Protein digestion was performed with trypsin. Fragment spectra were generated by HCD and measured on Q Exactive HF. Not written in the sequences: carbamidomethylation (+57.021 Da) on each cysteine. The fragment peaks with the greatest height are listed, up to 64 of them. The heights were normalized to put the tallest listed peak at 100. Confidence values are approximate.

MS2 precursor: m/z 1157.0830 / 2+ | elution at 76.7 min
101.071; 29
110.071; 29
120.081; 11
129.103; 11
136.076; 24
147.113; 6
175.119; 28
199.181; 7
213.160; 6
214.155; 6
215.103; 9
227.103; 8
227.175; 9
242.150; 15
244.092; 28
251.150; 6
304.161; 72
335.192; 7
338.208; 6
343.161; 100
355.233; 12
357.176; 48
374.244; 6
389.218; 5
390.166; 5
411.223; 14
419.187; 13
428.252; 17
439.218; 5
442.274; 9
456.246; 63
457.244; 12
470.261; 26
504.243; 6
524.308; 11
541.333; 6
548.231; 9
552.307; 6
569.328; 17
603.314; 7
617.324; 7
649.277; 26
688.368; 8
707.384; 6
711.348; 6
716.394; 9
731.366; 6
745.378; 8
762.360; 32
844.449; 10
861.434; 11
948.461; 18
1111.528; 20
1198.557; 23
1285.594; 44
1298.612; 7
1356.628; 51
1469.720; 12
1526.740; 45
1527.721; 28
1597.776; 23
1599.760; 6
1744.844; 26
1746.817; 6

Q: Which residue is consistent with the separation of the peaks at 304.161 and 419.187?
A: A gap of 115.026 fits aspartate (D), residue mass 115.027.

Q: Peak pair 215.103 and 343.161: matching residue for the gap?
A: The difference is 128.058, which corresponds to glutamine (Q), residue mass 128.059.

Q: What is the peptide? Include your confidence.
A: VDQLIFAGLASSYSVLTEDER (prob. 0.99)

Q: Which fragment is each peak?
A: 101.07 imm(Q), 120.08 imm(F), 136.08 imm(Y), 175.12 y1, 199.18 internal LI-CO, 213.16 internal VL, 214.16 internal QL-CO, 215.10 b2, 227.18 internal LI, 242.15 internal QL, 244.09 internal DQ, 304.16 y2, 343.16 b3, 355.23 internal QLI, 357.18 internal DQL, 374.24 internal LIF, 389.22 internal IFAG, 419.19 y3, 428.25 a4, 439.22 b4-NH3, 456.25 b4, 470.26 internal DQLI, 541.33 a5, 548.23 y4, 552.31 b5-NH3, 569.33 b5, 649.28 y5, 716.39 b6, 762.36 y6, 844.45 b8, 861.43 y7, 948.46 y8, 1111.53 y9, 1198.56 y10, 1285.59 y11, 1356.63 y12, 1469.72 y13, 1526.74 y14, 1597.78 y15, 1744.84 y16

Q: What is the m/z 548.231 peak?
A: The signal at m/z 548.231 is annotated y4: the last 4 residues (EDER), charge 1+.